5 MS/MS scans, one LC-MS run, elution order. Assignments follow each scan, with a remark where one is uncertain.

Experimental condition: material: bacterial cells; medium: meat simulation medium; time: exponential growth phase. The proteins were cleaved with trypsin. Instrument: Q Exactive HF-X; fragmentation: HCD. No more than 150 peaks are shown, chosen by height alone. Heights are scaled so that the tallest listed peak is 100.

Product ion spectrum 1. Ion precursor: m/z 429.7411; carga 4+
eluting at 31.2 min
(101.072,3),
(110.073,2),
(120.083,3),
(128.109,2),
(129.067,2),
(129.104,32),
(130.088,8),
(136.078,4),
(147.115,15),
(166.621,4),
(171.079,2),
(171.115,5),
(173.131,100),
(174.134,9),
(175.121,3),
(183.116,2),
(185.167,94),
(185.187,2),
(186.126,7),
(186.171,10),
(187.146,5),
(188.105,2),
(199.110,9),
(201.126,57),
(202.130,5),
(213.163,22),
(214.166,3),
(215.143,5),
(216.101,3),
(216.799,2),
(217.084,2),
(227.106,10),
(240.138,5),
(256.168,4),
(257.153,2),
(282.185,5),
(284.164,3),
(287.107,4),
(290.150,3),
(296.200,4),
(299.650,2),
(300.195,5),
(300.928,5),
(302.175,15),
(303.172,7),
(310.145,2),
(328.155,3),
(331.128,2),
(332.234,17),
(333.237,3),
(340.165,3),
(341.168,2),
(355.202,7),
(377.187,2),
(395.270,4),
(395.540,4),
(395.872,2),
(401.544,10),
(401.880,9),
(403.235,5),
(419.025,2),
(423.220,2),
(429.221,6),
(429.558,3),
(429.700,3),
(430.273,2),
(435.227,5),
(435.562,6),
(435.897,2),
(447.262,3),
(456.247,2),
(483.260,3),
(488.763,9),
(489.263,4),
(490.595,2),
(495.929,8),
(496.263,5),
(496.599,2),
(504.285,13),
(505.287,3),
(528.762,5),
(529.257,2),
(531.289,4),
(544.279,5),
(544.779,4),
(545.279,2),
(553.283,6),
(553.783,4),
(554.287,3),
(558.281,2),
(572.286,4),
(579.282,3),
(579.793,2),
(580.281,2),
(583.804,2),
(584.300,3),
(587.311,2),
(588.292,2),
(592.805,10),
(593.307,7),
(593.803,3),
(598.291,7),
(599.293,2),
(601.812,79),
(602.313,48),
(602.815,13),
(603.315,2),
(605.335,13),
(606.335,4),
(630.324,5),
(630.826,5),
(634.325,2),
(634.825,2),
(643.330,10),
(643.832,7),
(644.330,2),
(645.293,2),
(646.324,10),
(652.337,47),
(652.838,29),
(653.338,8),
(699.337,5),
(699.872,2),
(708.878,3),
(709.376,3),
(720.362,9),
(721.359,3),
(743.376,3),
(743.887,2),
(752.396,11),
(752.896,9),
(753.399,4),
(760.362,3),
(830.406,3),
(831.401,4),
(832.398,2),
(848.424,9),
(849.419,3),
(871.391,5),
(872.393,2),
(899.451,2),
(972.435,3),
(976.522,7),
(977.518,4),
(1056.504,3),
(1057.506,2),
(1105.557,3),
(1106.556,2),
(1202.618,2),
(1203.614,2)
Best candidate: VISLTPEKQDTK(cam)DGK
Posterior probability: 0.65
Could also be: VISLTPEKQDTKD(cam)GK - 0.10; anything else - 0.25
Neutral mass: 1714.935 Da
Fragment assignments for the leading candidate:
- 147.115: y1
- 504.285: y4
- 605.335: y5
- 303.172: y5²⁺
- 720.362: y6
- 848.424: y7
- 976.522: y8
- 488.763: y8²⁺
- 1105.557: y9
- 553.283: y9²⁺
- 1202.618: y10
- 601.812: y10²⁺
- 401.544: y10³⁺
- 652.337: y11²⁺
- 435.227: y11³⁺
- 708.878: y12²⁺
- 752.396: y13²⁺
- 213.163: b2
- 300.195: b3
- 129.104: y1-H2O
- 130.088: y1-NH3
- 186.126: y2-H2O
- 830.406: y7-H2O
- 831.401: y7-NH3
- 544.279: y9-H2O²⁺
- 592.805: y10-H2O²⁺
- 643.330: y11-H2O²⁺
- 699.872: y12-H2O²⁺
- 743.887: y13-NH3²⁺
- 282.185: b3-H2O
- 395.270: b4-H2O
- 185.167: a2
- 171.115: int TP-CO
- 173.131: int IS-CO
- 183.116: int IS-H2O
- 187.146: int LT-CO
- 199.110: int TP
- 201.126: int IS
- 215.143: int LT
- 217.084: int DT
- 227.106: int PE
- 284.164: int SLT-H2O
- 302.175: int SLT
- 310.145: int TPE-H2O
- 328.155: int TPE
- 355.202: int PEK
- 483.260: int PEKQ
- 598.291: int PEKQD
- 699.337: int PEKQDT
- 101.072: Q immonium
- 174.134: int IS-CO+i
- 186.171: a2+i
- 202.130: int IS+i
- 214.166: b2+i
- 401.880: y10³⁺+i
- 435.562: y11³⁺+i
- 435.897: y11³⁺+2i
- 489.263: y8²⁺+i
- 505.287: y4+i
- 544.779: y9-H2O²⁺+i
- 545.279: y9-H2O²⁺+2i
- 553.783: y9²⁺+i
- 554.287: y9²⁺+2i
- 593.307: y10-H2O²⁺+i
- 599.293: int PEKQD+i
- 602.313: y10²⁺+i
- 602.815: y10²⁺+2i
- 603.315: y10²⁺+3i
- 606.335: y5+i
- 643.832: y11-H2O²⁺+i
- 644.330: y11-H2O²⁺+2i
- 652.838: y11²⁺+i
- 653.338: y11²⁺+2i
- 709.376: y12²⁺+i
- 721.359: y6+i
- 752.896: y13²⁺+i
- 753.399: y13²⁺+2i
- 832.398: y7-NH3+i
- 977.518: y8+i
- 1106.556: y9+i
- 1203.614: y10+i

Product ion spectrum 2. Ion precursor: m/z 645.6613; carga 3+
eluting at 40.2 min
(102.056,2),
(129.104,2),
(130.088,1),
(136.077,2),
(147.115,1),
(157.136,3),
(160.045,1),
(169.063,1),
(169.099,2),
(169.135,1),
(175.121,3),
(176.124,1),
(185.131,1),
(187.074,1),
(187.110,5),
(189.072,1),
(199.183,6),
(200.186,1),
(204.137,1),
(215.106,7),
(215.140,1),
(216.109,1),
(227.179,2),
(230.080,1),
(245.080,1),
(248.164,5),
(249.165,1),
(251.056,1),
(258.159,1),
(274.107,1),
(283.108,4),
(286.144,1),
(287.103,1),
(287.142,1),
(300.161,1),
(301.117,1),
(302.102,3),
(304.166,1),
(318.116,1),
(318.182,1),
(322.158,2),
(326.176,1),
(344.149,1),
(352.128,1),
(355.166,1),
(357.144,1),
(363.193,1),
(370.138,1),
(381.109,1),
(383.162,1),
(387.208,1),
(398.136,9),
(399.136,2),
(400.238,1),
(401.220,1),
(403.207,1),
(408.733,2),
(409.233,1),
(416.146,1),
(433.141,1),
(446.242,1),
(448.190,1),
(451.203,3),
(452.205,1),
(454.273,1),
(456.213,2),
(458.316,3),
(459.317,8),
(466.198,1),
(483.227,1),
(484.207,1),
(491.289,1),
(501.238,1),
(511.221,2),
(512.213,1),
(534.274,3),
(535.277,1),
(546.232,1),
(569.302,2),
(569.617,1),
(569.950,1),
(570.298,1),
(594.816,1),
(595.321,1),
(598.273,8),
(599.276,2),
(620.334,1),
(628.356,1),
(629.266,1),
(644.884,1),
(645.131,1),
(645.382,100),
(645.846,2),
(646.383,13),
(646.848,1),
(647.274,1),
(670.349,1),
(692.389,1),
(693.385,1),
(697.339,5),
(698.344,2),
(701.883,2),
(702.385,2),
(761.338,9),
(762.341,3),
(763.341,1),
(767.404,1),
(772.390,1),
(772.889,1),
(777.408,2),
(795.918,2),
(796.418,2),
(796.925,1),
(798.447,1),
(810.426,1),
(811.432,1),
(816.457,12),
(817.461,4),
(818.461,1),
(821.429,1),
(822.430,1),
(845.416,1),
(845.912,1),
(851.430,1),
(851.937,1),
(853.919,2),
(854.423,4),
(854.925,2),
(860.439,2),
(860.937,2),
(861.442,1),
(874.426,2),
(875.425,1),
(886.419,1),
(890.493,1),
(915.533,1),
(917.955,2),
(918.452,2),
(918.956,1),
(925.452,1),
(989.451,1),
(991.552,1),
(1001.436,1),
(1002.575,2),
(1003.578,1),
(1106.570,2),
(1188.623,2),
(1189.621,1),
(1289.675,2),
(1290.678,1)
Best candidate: VDEGMLTGESVPVEKDTK isolated at M+1
Posterior probability: 0.99
Could also be: none in contention
Neutral mass: 1933.962 Da (M+1 peak)
Fragment assignments:
- 147.115: y1
- 248.164: y2
- 363.193: y3
- 491.289: y4
- 620.334: y5
- 816.457: y7
- 408.733: y7²⁺
- 915.533: y8
- 1188.623: y11
- 594.816: y11²⁺
- 1289.675: y12
- 701.883: y13²⁺
- 767.404: y14²⁺
- 795.918: y15²⁺
- 860.439: y16²⁺
- 917.955: y17²⁺
- 215.106: b2
- 344.149: b3
- 129.104: y1-H2O
- 130.088: y1-NH3
- 798.447: y7-H2O
- 851.430: y16-H2O²⁺
- 383.162: b4-H2O
- 1001.436: b10-H2O
- 187.110: a2
- 274.107: int GES
- 302.102: int DEG
- 318.116: int EGM
- 326.176: int PVE
- 403.207: int GMLT
- 433.141: int DEGM
- 454.273: int PVEK
- 569.302: int PVEKD
- 670.349: int PVEKDT
- 102.056: E immonium
- 216.109: b2+i
- 249.165: y2+i
- 409.233: y7²⁺+i
- 595.321: y11²⁺+i
- 702.385: y13²⁺+i
- 796.418: y15²⁺+i
- 796.925: y15²⁺+2i
- 817.461: y7+i
- 818.461: y7+2i
- 851.937: y16-H2O²⁺+i
- 860.937: y16²⁺+i
- 861.442: y16²⁺+2i
- 918.452: y17²⁺+i
- 918.956: y17²⁺+2i
- 1189.621: y11+i
- 1290.678: y12+i

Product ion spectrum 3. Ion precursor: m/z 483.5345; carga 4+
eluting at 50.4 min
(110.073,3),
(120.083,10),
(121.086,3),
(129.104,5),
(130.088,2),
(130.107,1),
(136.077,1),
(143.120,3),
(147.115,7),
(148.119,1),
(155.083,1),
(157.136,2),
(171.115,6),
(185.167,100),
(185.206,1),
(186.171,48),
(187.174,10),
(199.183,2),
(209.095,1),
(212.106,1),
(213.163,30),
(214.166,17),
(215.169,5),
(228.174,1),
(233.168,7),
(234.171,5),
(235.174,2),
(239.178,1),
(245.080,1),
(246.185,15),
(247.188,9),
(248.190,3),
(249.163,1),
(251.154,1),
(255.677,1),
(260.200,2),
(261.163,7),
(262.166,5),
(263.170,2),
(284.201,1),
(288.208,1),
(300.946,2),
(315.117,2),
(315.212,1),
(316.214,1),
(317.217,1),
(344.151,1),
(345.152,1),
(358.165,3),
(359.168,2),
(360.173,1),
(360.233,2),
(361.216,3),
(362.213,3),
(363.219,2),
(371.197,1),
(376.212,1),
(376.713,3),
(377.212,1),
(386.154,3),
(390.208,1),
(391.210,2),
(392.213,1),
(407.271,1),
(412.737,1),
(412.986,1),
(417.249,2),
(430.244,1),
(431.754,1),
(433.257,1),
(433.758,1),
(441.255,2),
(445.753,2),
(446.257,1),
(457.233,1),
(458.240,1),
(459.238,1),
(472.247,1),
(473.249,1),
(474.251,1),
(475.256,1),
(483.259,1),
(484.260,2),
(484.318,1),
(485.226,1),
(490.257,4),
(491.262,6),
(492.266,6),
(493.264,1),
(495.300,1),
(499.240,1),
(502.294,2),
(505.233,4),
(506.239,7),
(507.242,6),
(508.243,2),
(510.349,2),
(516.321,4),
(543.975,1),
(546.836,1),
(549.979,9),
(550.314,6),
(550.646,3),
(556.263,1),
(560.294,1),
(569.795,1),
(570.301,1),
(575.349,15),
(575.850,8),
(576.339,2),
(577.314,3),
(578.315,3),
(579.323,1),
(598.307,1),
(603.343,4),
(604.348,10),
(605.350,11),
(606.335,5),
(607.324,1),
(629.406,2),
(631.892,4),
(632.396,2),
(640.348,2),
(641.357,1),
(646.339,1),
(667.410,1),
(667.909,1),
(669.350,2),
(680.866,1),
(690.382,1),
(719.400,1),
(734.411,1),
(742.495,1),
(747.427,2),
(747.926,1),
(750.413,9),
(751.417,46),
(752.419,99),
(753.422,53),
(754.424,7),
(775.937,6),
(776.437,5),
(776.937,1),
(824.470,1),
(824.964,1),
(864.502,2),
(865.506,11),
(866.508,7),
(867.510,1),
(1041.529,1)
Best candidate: VALPGGCAIGTRPIDLHLK
Posterior probability: 0.90
Could also be: none in contention
Error: +13.8 ppm
Neutral mass: 1930.109 Da
Fragment assignments:
- 147.115: y1
- 260.200: y2
- 510.349: y4
- 255.677: y4²⁺
- 546.836: y9²⁺
- 575.349: y10²⁺
- 631.892: y11²⁺
- 667.410: y12²⁺
- 747.427: y14²⁺
- 775.937: y15²⁺
- 824.470: y16²⁺
- 549.979: y16³⁺
- 412.737: y16⁴⁺
- 171.115: b2
- 284.201: b3
- 495.300: b6
- 598.307: b7
- 669.350: b8
- 129.104: y1-H2O
- 130.088: y1-NH3
- 143.120: a2
- 641.357: a8
- 110.073: H immonium
- 130.107: y1-H2O+i
- 148.119: y1+i
- 412.986: y16⁴⁺+i
- 550.314: y16³⁺+i
- 550.646: y16³⁺+2i
- 575.850: y10²⁺+i
- 632.396: y11²⁺+i
- 667.909: y12²⁺+i
- 747.926: y14²⁺+i
- 776.437: y15²⁺+i
- 776.937: y15²⁺+2i

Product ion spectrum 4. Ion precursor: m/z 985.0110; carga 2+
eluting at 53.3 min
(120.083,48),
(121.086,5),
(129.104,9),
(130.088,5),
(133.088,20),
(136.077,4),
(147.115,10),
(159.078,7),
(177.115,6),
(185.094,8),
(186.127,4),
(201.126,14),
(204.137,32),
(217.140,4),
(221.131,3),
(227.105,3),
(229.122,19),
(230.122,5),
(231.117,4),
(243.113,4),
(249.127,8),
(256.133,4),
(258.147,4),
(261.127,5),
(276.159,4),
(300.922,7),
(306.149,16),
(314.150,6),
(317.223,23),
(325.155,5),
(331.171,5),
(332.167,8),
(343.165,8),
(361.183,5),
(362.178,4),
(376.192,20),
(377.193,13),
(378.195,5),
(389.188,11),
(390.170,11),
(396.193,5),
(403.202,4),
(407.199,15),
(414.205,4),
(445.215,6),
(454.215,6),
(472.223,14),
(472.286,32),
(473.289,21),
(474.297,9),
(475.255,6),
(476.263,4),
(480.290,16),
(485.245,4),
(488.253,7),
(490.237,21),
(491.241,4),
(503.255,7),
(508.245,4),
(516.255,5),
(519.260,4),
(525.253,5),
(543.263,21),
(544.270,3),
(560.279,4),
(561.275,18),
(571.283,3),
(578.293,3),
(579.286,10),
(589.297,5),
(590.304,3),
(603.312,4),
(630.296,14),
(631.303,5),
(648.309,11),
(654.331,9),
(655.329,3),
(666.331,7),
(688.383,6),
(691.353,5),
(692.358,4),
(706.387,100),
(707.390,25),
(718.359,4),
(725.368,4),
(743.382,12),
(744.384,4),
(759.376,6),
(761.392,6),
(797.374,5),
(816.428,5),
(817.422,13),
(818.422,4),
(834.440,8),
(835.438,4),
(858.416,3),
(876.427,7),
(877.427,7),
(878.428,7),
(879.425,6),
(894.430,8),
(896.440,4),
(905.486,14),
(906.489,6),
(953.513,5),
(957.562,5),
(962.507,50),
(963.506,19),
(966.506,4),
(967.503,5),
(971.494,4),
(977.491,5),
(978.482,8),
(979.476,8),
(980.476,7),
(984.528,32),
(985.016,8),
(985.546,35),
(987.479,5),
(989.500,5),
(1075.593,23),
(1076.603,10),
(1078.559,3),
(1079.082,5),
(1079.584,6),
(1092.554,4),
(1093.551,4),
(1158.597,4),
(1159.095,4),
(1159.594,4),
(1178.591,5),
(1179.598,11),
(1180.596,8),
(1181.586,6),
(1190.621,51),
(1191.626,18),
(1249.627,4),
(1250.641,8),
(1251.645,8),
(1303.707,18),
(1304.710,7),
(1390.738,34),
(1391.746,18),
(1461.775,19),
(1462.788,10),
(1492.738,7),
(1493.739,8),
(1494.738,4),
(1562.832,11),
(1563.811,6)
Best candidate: SAFTTASIDLGAQPEYLGK
Posterior probability: 0.75
Could also be: anything else - 0.25
Neutral mass: 1968.007 Da
Fragment assignments:
- 147.115: y1
- 204.137: y2
- 317.223: y3
- 480.290: y4
- 706.387: y6
- 834.440: y7
- 905.486: y8
- 962.507: y9
- 1075.593: y10
- 1190.621: y11
- 1303.707: y12
- 1390.738: y13
- 1461.775: y14
- 1562.832: y15
- 159.078: b2
- 306.149: b3
- 407.199: b4
- 508.245: b5
- 579.286: b6
- 894.430: b9
- 129.104: y1-H2O
- 130.088: y1-NH3
- 186.127: y2-H2O
- 688.383: y6-H2O
- 816.428: y7-H2O
- 817.422: y7-NH3
- 389.188: b4-H2O
- 490.237: b5-H2O
- 561.275: b6-H2O
- 648.309: b7-H2O
- 761.392: b8-H2O
- 876.427: b9-H2O
- 989.500: b10-H2O
- 985.016: precursor²⁺
- 201.126: int SI
- 221.131: int FT-CO
- 227.105: int PE
- 229.122: int ID
- 231.117: int FT-H2O
- 249.127: int FT
- 390.170: int PEY
- 503.255: int PEYL
- 560.279: int PEYLG
- 120.083: F immonium
- 136.077: Y immonium
- 121.086: F immonium+i
- 230.122: int ID+i
- 491.241: b5-H2O+i
- 707.390: y6+i
- 818.422: y7-NH3+i
- 835.438: y7+i
- 877.427: b9-H2O+i
- 878.428: b9-H2O+2i
- 879.425: b9-H2O+3i
- 906.489: y8+i
- 963.506: y9+i
- 1076.603: y10+i
- 1191.626: y11+i
- 1304.710: y12+i
- 1391.746: y13+i
- 1462.788: y14+i

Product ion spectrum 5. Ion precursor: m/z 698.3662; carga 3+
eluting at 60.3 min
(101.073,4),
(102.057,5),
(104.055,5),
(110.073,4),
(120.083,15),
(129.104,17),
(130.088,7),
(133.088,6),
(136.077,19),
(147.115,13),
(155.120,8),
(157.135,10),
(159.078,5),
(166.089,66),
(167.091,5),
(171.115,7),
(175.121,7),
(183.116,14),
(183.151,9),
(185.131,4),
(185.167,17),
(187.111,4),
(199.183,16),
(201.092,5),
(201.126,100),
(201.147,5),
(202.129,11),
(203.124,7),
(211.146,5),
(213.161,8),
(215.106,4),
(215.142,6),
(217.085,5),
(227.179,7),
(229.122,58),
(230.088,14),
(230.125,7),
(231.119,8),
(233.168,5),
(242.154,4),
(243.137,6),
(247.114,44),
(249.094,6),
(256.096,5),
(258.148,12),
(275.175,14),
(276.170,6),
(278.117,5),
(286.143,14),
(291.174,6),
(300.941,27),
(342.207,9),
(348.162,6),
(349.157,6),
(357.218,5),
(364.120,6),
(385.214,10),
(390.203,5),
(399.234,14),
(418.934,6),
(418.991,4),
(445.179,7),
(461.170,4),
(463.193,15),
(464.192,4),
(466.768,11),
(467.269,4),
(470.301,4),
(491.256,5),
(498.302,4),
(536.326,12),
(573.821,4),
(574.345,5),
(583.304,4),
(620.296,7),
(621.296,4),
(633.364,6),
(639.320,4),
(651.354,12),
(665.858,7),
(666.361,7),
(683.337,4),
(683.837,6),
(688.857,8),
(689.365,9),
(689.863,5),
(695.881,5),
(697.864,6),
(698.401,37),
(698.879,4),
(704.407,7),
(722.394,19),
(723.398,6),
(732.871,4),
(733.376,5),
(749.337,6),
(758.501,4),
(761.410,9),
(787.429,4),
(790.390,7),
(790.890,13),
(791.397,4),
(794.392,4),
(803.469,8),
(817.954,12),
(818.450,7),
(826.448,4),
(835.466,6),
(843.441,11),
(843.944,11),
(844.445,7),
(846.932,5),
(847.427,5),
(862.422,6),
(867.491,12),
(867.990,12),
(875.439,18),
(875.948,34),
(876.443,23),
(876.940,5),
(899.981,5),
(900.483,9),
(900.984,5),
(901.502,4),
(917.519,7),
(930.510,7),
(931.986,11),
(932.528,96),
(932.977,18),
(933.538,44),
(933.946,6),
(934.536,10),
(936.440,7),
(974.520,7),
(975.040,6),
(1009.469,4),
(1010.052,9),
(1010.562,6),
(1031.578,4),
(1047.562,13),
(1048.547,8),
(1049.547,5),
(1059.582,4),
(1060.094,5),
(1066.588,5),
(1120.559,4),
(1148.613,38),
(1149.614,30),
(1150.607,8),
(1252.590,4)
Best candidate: DLLGLDVIDKM(ox)IEETDQK isolated at M+2
Posterior probability: 0.99
Could also be: none in contention
Neutral mass: 2092.077 Da (M+2 peak)
Fragment assignments:
- 147.115: y1
- 275.175: y2
- 390.203: y3
- 491.256: y4
- 620.296: y5
- 749.337: y6
- 862.422: y7
- 1009.469: y8
- 1252.590: y10
- 683.337: y11²⁺
- 732.871: y12²⁺
- 790.390: y13²⁺
- 846.932: y14²⁺
- 875.439: y15²⁺
- 931.986: y16²⁺
- 229.122: b2
- 342.207: b3
- 129.104: y1-H2O
- 130.088: y1-NH3
- 258.148: y2-NH3
- 843.441: y15-CH4SO²⁺
- 899.981: y16-CH4SO²⁺
- 201.126: a2
- 286.143: int GLD
- 357.218: int IDK
- 385.214: int GLDV
- 101.073: Q immonium
- 102.057: E immonium
- 104.055: M immonium
- 202.129: a2+i
- 230.125: b2+i
- 621.296: y5+i
- 683.837: y11²⁺+i
- 733.376: y12²⁺+i
- 790.890: y13²⁺+i
- 791.397: y13²⁺+2i
- 843.944: y15-CH4SO²⁺+i
- 844.445: y15-CH4SO²⁺+2i
- 847.427: y14²⁺+i
- 875.948: y15²⁺+i
- 876.443: y15²⁺+2i
- 876.940: y15²⁺+3i
- 900.483: y16-CH4SO²⁺+i
- 900.984: y16-CH4SO²⁺+2i